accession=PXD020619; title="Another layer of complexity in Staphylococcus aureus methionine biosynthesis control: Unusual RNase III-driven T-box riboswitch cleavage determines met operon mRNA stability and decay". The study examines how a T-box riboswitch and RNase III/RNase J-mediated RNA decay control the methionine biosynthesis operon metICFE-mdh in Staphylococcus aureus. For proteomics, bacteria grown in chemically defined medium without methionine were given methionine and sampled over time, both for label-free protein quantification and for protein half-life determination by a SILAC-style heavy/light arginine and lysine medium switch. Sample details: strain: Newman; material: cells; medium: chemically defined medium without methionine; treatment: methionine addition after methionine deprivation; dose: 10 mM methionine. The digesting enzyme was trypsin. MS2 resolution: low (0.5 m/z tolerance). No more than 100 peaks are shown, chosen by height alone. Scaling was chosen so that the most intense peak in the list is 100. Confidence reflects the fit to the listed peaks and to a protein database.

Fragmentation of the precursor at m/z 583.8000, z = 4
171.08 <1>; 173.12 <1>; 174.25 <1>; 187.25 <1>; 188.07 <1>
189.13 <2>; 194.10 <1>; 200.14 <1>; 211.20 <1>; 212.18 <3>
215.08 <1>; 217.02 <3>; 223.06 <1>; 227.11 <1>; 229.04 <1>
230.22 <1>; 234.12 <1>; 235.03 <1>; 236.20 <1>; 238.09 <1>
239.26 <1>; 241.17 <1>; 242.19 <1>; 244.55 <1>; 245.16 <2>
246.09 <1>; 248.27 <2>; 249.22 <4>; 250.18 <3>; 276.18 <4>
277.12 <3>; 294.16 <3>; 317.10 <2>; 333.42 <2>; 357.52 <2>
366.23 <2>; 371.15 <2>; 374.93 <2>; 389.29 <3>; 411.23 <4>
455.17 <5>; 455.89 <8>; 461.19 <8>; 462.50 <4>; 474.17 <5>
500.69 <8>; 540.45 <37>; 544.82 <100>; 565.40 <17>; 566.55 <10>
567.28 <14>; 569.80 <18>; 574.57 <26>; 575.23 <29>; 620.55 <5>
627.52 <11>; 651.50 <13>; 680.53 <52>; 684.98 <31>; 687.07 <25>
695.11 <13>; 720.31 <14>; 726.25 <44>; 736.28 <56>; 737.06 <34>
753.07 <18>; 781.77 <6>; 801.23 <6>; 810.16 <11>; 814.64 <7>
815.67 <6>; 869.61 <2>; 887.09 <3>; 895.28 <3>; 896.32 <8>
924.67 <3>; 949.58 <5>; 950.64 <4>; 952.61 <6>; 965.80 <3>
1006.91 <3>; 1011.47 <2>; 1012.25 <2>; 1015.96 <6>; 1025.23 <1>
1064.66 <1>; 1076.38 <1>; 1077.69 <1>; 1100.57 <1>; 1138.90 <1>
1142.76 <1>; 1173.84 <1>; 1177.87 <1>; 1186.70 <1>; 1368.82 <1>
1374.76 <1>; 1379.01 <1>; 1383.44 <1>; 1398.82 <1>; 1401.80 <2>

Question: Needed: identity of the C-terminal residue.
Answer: Lysine [K].

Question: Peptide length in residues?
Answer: Its length is 20 residues.

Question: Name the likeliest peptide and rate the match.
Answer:
1) GVHSADFNK(+8.01)DDIDR(+10.01)LLESFK(+8.01) [confident]

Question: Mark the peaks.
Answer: 680.53 y17³⁺ | 726.25 y18³⁺ | 540.45 b10²⁺ or y13³⁺ | 684.98 y11²⁺ | 753.07 y12²⁺ | 569.80 y9²⁺ | 567.28 b6 | 651.50 y16³⁺ | 627.52 y10²⁺ | 810.16 y13²⁺ | 455.89 y7²⁺ | 1015.96 b18²⁺ | 276.18 b3-H2O | 294.16 b3 | 389.29 y3

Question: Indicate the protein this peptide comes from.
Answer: tRNA pseudouridine synthase B (truB, A6QGH0), residues 91 to 110.

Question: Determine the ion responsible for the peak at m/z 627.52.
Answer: Ion y10²⁺ is the peak at m/z 627.52: the last 10 residues (DIDRLLESFK), charge 2+.